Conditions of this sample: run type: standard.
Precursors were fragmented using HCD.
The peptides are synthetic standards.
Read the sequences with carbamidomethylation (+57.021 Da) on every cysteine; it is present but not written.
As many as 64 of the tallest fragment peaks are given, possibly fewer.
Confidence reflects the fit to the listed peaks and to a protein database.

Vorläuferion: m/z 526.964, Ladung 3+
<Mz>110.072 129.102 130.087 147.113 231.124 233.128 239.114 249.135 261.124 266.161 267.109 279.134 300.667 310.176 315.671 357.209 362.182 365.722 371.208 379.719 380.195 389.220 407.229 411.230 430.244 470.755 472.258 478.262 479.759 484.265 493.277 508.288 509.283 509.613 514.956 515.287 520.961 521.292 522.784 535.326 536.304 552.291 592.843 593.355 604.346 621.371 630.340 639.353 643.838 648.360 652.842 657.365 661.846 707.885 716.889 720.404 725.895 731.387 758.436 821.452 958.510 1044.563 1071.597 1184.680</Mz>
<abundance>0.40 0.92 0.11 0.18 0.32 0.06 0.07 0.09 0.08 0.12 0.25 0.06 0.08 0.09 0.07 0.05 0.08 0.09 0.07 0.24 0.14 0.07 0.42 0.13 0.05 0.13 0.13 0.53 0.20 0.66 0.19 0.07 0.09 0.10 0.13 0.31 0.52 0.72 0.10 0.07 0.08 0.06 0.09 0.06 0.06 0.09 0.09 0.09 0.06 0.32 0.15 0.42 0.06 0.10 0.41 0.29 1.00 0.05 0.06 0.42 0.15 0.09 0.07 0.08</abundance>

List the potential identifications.
KHEIIHTGQKPYK (confidence 99%)

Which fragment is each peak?
147.113	y1
310.176	y2
407.229	y3
535.326	y4
720.404	y6
821.452	y7
411.230	y7++
958.510	y8
479.759	y8++
1071.597	y9
536.304	y9++
1184.680	y10
592.843	y10++
657.365	y11++
725.895	y12++
484.265	y12+++
266.161	b2
508.288	b4
621.371	b5
758.436	b6
379.719	b6++
430.244	b7++
1044.563	b9
522.784	b9++
716.889	b12++
129.102	y1-H2O
130.087	y1-NH3
389.220	y3-H2O
470.755	y8-H2O++
648.360	y11-H2O++
249.135	b2-NH3
604.346	b5-NH3
371.208	b6-NH3++
707.885	b12-H2O++
520.961	precursor-H2O+++
521.292	precursor-NH3+++
233.128	int PY-CO
239.114	int HT
261.124	int PY
267.109	int HE
362.182	int HEI-H2O
380.195	int HEI
493.277	int HEII
110.072	immonium H